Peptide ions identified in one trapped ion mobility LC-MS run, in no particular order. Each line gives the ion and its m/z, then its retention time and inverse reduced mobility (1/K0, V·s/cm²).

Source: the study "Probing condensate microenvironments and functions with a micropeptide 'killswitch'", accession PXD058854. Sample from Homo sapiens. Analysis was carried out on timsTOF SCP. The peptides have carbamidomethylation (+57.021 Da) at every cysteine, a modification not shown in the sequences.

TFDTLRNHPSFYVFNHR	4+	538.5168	35.2	0.817
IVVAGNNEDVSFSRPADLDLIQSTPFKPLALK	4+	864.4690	52.8	1.075
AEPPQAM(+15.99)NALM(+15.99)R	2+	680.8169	32.5	0.953
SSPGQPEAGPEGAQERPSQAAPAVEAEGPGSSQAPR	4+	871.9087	23.0	1.098
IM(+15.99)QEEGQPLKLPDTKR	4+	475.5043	23.1	0.745
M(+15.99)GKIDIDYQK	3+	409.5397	23.2	0.738
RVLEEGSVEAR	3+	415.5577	14.9	0.739
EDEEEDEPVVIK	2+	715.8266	24.7	0.987
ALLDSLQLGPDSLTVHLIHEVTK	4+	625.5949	57.9	0.888
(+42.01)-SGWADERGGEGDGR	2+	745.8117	18.1	0.986
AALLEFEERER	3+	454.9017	30.4	0.752
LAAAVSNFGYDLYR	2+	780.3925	42.0	1.046
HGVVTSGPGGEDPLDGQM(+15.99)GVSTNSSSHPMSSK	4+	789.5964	28.9	0.990
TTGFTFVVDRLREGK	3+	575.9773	39.6	0.822
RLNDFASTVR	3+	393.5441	21.6	0.759
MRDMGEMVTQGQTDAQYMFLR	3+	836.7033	44.3	0.953
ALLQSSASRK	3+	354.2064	12.8	0.667
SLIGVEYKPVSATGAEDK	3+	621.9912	30.8	0.876
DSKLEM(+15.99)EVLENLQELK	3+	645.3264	51.7	0.885
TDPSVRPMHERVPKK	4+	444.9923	11.9	0.750
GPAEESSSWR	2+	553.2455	15.7	0.841
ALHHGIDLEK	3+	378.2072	15.4	0.727
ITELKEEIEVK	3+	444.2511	26.3	0.767
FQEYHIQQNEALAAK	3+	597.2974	25.9	0.891
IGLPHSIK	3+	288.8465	23.0	0.676
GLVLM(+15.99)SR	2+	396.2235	28.8	0.763
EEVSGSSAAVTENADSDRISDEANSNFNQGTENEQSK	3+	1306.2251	26.5	1.125
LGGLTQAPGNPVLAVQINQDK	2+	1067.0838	42.5	1.202
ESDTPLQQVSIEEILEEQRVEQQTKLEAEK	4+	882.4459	46.5	1.038
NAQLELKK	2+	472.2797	14.4	0.820
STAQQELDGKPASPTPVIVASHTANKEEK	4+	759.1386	24.0	1.019
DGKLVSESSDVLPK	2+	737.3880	27.2	1.024
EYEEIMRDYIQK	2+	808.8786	33.2	1.063
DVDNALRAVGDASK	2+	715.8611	27.5	1.010
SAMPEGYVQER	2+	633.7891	21.3	0.916
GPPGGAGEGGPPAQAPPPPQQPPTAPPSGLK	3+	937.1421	29.4	1.031
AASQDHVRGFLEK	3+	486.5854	18.9	0.796
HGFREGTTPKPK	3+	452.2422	11.0	0.770
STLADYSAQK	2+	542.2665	16.9	0.855
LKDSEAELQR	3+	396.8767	13.4	0.731
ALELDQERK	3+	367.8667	15.8	0.678
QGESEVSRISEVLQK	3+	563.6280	33.5	0.824
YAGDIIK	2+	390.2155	20.3	0.746
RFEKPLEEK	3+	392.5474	13.0	0.707
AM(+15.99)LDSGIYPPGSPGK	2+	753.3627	28.4	1.003
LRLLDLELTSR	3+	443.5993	44.3	0.759